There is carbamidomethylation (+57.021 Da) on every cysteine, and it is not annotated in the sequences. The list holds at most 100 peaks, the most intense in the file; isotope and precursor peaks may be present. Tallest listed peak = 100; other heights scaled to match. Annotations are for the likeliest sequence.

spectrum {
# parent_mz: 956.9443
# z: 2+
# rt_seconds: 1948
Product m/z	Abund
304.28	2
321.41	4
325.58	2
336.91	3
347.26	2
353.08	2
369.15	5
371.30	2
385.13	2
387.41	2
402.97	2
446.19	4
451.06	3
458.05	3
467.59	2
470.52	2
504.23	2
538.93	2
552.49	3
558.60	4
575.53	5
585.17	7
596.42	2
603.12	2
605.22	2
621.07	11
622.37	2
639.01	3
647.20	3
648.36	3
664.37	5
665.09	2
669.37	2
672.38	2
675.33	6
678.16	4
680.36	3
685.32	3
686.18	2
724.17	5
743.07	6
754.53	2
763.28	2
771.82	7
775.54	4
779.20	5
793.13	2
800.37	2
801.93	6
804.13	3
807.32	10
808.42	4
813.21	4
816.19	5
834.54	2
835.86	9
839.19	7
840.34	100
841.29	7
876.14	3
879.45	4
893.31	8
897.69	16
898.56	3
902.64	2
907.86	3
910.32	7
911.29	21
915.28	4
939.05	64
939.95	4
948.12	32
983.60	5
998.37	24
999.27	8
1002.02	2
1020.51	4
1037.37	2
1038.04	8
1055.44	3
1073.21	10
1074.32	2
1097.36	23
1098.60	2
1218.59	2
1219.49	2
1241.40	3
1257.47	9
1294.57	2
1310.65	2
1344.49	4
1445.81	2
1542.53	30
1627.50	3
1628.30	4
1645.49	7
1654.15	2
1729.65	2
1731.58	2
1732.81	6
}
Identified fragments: y8+ (840.34) | p-H2O++ (948.12) | y15+ (1542.53) | y10+ (998.37) | y11+ (1097.36) | y9+ (911.29) | b10+ (1073.21) | y16++ (835.86) | y12+ (1257.47) | y10+ isotope (999.27) | y9-H2O+ (893.31) | y8+ isotope (841.29) | b16+ (1645.49) | y5+ (585.17) | y15++ (771.82) | y7+ (743.07) | y3+ (369.15) | b7+ (816.19) | b8+ (915.28) | y13+ (1344.49) | b16-H2O+ (1627.50) | b12+ (1241.40) | b4-NH3+ (451.06) | b3-H2O+ (353.08) | b10+ isotope (1074.32)
Possible sequences:
1) QNQPTSCVSAPASSETSR[Label:13C(6)]: 99%
Modifications: a heavy SILAC label on R18
Molecular formula: C68[13C]6H123N25O32S
Theoretical neutral mass: 1911.8688 Da
Share of listed intensity explained: 52%
Taxon: Mus musculus
Observed mass: 1911.874 Da
Order not shown by the fragments: Q1-N2, P4-T5, S14-E15, S17-R18

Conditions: Taxon: Mus musculus. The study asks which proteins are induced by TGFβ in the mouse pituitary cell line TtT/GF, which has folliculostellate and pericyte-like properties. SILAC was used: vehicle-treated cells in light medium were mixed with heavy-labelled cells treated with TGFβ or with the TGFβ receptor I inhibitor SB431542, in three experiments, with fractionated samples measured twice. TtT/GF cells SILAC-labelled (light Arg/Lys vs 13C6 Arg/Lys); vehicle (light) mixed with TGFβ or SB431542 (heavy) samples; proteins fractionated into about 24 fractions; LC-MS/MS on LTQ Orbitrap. Conditions of this sample: strain: TtT/GF; material: cultured cells; silac mix: vehicle (light) and SB431542 TGFβ receptor I inhibitor (heavy); fraction: fraction 9. Cleaved with trypsin. Acquired on LTQ Orbitrap. Fragment masses are of low resolution, good to about 0.5 m/z.